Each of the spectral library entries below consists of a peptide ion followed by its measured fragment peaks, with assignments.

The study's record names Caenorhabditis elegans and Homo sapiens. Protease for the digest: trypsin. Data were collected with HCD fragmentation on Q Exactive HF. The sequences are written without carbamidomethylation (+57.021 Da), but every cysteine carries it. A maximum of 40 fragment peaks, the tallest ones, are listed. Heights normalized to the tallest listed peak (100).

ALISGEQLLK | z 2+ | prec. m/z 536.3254
  84.045 = 7 [Imm-E-18]
  84.081 = 6 [Imm-K-17]
  86.097 = 100 [Imm-L/I]
  101.071 = 6 [Imm-Q]
  102.056 = 5 [Imm-E]
  110.071 = 9
  120.081 = 14
  129.103 = 9 [y1-18]
  130.087 = 7 [y1-17]
  136.076 = 8
  147.113 = 15 [y1]
  157.134 = 62 [a2]
  159.077 = 10 [internal-GE-28]
  173.129 = 7 [internal-IS-28]
  183.150 = 9
  185.129 = 38 [b2]
  187.071 = 5 [internal-GE]
  197.129 = 3
  199.181 = 8
  201.123 = 7 [internal-IS]
  211.144 = 4
  242.150 = 4 [internal-QL]
  260.196 = 7 [y2]
  274.103 = 4 [internal-SGE]
  315.129 = 6 [internal-GEQ]
  353.156 = 3
  373.282 = 5 [y3]
  402.162 = 7 [internal-SGEQ]
  443.245 = 3
  487.251 = 4
  497.235 = 4
  498.222 = 3
  501.339 = 3 [y4]
  515.246 = 12
  628.332 = 6
  675.346 = 3
  687.404 = 11 [y6]
  774.436 = 37 [y7]
  788.428 = 4
  887.519 = 14 [y8]
Est. probability: 0.99